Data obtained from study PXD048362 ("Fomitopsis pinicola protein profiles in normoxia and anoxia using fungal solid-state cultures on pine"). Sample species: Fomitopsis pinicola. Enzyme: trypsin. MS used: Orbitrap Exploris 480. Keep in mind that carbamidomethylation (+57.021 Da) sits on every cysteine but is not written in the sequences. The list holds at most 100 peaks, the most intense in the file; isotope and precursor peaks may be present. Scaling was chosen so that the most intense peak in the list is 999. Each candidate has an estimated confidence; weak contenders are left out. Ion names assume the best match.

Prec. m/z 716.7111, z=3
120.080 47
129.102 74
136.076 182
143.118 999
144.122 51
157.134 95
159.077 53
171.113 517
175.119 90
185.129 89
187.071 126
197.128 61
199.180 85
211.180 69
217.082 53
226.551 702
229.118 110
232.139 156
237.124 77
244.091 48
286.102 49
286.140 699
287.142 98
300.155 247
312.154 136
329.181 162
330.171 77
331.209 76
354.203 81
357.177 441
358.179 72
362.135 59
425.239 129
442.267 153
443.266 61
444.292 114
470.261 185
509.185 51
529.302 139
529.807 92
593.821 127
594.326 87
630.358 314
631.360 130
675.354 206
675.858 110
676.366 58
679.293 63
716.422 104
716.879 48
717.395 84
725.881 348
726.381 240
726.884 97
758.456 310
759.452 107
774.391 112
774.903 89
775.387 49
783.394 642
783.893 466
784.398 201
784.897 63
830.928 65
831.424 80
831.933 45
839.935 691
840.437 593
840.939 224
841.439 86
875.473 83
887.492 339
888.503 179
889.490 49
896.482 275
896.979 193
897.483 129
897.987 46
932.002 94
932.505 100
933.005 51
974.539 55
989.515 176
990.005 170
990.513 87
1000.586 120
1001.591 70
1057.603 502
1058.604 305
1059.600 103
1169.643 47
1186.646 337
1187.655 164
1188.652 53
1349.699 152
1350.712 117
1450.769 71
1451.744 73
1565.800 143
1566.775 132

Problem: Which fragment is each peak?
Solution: 136.08: imm Y | 143.12: a2 | 144.12: a2 isotope | 157.13: internal AL-CO | 159.08: internal DA-CO | 171.11: b2 | 175.12: y1 | 185.13: internal AL | 187.07: internal DA | 217.08: internal DT | 229.12: internal LD | 232.14: y2 | 286.14: b3 | 287.14: b3 isotope | 300.16: internal LDA | 329.18: a4 | 331.21: y3 | 357.18: b4 | 358.18: b4 isotope | 442.27: a5 | 443.27: a5 isotope | 444.29: y4 | 470.26: b5 | 509.19: internal DTYE | 529.30: y10++ | 529.81: y10++ isotope | 593.82: y11++ | 594.33: y11++ isotope | 630.36: y6 | 631.36: y6 isotope | 675.35: y12++ | 675.86: y12++ isotope | 676.37: y12++ 2nd isotope | 725.88: y13++ | 726.38: y13++ isotope | 726.88: y13++ 2nd isotope | 758.46: y7 | 774.39: y14-H2O++ | 783.39: y14++ | 783.89: y14++ isotope | 784.40: y14++ 2nd isotope | 784.90: y14++ 3rd isotope | 830.93: y15-H2O++ | 831.42: y15-NH3++ | 831.93: y15-NH3++ isotope | 839.94: y15++ | 840.44: y15++ isotope | 840.94: y15++ 2nd isotope | 841.44: y15++ 3rd isotope | 887.49: y8 | 888.50: y8 isotope | 896.48: y16++ | 896.98: y16++ isotope | 897.48: y16++ 2nd isotope | 897.99: y16++ 3rd isotope | 932.00: y17++ | 932.51: y17++ isotope | 933.01: y17++ 2nd isotope | 989.52: y18++ | 1000.59: y9 | 1001.59: y9 isotope | 1057.60: y10 | 1058.60: y10 isotope | 1059.60: y10 2nd isotope | 1186.65: y11 | 1187.66: y11 isotope | 1188.65: y11 2nd isotope | 1349.70: y12 | 1350.71: y12 isotope | 1450.77: y13 | 1565.80: y14

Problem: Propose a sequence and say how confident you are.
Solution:
  GLDALLDTYEGLEKGEIVGR, 0.99

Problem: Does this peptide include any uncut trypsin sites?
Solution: Missed sites: 1, after K14.

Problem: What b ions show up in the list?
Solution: b2, b3, b4 and b5.

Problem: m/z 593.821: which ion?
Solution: The signal at m/z 593.821 is annotated y11++: the last 11 residues (EGLEKGEIVGR), charge 2+.

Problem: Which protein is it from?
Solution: alcohol dehydrogenase (FOMPIDRAFT_1023704, S8FQI9, Fomitopsis schrenkii), residues 334 to 353.